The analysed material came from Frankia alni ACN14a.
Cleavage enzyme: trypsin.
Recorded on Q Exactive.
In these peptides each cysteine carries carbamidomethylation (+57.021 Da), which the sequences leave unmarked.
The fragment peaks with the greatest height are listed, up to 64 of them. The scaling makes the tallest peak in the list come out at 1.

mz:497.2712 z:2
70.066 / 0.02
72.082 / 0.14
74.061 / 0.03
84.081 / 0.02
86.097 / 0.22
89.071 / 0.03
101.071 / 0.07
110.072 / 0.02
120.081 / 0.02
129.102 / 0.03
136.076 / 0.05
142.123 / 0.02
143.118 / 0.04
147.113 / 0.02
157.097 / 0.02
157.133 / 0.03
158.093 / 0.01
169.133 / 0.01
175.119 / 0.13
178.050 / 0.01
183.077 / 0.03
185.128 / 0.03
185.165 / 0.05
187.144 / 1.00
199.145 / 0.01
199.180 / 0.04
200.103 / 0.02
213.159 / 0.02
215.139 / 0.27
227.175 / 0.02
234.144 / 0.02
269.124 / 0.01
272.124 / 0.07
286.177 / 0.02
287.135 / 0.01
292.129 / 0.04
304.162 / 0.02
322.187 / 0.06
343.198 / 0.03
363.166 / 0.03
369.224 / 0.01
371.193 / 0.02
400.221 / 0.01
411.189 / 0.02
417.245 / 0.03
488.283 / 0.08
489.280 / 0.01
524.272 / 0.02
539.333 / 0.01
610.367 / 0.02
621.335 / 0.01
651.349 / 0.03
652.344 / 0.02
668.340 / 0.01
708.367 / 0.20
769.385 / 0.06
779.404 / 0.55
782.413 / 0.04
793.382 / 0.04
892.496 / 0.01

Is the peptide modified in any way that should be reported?
No.

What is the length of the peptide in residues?
Its length is 9 residues.

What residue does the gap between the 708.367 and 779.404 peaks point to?
The gap equals 71.037 and corresponds to alanine (A), which has a residue mass of 71.037.

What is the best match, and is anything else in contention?
TLAGYAIER
Estimated confidence: 0.99
Could also be: n/a

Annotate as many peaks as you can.
74.061 a1 | 86.097 Imm-L/I | 136.076 Imm-Y | 157.133 internal LA-CO | 158.093 y1-NH3 | 175.119 y1 | 185.128 internal LA | 187.144 a2 | 215.139 b2 | 286.177 b3 | 287.135 y2-NH3 | 292.129 internal AGY | 304.162 y2 | 343.198 b4 | 363.166 internal AGYA | 400.221 y3-NH3 | 417.245 y3 | 488.283 y4 | 651.349 y5 | 708.367 y6 | 779.404 y7 | 892.496 y8

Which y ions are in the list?
y1, y2, y3, y4, y5, y6, y7 and y8.

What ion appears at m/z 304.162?
The ion y2 gives the peak at m/z 304.162; it corresponds to the last 2 residues (ER), charge 1+.

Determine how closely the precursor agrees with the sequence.
Calculation gives m/z 497.2718, hence an error of -1.3 ppm.